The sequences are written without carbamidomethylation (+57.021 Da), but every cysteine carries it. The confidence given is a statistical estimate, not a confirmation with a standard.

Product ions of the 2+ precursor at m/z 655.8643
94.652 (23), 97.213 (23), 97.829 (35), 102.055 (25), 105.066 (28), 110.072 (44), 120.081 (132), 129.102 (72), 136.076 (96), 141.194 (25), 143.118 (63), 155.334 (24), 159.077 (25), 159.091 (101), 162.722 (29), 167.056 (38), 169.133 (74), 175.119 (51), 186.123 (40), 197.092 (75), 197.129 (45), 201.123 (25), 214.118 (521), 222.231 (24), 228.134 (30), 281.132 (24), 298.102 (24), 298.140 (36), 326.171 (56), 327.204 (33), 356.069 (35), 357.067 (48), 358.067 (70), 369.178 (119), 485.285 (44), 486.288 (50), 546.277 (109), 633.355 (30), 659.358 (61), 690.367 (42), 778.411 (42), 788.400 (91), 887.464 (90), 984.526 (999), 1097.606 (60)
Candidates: unknown

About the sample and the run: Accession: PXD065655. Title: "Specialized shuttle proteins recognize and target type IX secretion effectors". The sample originates from Flavobacterium johnsoniae. The sample: strain: CJ1827 (streptomycin-resistant derivative of ATCC 17061); material: cell lysate; medium: Casitone Yeast Extract (CYE); extract: anti-GFP co-immunoprecipitation after DSSO cross-linking. Proteins were digested with trypsin. Note that the instrument was Q Exactive Plus. Fragment peaks have been charge-reduced to 1+ wherever their charge could be determined.